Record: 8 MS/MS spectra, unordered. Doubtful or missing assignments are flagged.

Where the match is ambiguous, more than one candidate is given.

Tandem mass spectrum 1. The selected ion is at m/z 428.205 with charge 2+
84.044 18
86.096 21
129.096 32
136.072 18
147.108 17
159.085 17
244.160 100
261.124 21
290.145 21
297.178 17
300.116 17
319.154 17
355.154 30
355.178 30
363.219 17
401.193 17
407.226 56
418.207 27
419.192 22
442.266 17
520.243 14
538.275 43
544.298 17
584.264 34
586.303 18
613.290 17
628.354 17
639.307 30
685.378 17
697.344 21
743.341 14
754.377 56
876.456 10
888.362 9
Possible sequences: unidentified

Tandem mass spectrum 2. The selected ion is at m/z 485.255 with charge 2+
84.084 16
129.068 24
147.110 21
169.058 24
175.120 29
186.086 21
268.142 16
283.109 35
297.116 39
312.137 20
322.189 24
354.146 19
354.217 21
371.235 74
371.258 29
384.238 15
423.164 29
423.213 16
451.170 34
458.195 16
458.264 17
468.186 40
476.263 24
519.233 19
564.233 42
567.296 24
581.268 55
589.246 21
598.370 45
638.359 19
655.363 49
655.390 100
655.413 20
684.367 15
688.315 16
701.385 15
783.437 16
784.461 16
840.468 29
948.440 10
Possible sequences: {"EGQGNLPVR": 0.95}
PTMs: none
Explained intensity: 50%
Interpreted peaks: 175.120 is y1+ | 371.235 is y3+ | 598.370 is y5+ | 655.390 is y6+ | 783.437 is y7+ | 840.468 is y8+ | 354.217 is y3-NH3+ | 638.359 is y6-NH3+ | 169.058 is b2-H2O+ | 297.116 is b3-H2O+ | 354.146 is b4-H2O+ | 468.186 is b5-H2O+ | 581.268 is b6-H2O+ | 476.263 is precursor-H2O++ | 186.086 is int GQ

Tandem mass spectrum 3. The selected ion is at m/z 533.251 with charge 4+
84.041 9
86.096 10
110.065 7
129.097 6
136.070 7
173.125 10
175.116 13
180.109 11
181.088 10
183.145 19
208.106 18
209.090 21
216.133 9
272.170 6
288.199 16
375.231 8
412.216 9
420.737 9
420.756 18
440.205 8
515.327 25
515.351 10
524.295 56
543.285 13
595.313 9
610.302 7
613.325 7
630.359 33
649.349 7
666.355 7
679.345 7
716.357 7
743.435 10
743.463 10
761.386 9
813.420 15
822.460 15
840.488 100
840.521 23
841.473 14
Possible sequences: unknown

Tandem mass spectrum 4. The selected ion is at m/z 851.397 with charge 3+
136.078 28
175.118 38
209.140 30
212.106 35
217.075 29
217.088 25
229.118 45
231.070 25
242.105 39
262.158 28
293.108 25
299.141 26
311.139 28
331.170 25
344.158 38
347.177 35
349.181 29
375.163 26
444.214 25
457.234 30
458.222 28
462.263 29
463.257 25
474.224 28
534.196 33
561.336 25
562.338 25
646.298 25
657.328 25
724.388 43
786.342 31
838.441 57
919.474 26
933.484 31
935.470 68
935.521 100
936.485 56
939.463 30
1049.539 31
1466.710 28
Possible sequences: no reliable match

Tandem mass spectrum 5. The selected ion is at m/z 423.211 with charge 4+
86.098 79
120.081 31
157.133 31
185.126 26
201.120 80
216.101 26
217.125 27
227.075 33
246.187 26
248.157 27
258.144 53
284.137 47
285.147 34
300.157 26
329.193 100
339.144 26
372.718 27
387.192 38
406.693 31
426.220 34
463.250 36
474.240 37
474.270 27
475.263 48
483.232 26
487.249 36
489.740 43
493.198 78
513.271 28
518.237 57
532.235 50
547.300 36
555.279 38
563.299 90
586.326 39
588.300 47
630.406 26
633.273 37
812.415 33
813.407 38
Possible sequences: none found

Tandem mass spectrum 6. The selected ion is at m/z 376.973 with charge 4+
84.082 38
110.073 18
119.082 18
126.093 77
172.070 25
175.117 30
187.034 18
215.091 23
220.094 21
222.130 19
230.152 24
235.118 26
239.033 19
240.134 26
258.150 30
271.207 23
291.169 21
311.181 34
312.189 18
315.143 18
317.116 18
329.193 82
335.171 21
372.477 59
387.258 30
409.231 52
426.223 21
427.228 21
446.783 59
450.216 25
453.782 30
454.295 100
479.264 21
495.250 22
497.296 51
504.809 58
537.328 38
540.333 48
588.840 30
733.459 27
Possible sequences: unassigned

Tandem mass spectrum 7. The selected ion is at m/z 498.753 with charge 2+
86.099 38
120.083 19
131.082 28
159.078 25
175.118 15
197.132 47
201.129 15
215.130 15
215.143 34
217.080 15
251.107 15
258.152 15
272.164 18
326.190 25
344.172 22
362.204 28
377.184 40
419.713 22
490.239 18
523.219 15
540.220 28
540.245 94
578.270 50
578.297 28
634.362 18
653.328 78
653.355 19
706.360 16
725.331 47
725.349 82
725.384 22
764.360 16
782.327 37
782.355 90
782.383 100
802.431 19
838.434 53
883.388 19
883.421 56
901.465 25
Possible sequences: {"LTEIYSDR": 0.95}
PTMs: none
Explained intensity: 40%
Interpreted peaks: 175.118 is y1+ | 377.184 is y3+ | 540.245 is y4+ | 653.328 is y5+ | 782.355 is y6+ | 883.421 is y7+ | 215.143 is b2+ | 523.219 is y4-NH3+ | 764.360 is y6-H2O+ | 197.132 is b2-H2O+ | 490.239 is precursor-NH3++ | 86.099 is imm L/I

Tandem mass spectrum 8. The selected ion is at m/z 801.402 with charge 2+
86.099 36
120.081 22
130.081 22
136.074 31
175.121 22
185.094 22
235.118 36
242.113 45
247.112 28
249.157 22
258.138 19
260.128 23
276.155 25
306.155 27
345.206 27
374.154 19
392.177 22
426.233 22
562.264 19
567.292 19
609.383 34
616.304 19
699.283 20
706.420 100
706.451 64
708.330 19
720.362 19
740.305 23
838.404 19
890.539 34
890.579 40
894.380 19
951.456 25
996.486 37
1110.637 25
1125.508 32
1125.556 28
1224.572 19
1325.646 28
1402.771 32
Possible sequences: unknown

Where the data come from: Taxon: Homo sapiens. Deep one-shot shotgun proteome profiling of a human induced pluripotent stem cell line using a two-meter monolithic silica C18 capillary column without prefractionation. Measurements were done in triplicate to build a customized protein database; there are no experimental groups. Proteolytic enzyme: trypsin. These spectra were measured on TripleTOF 5600.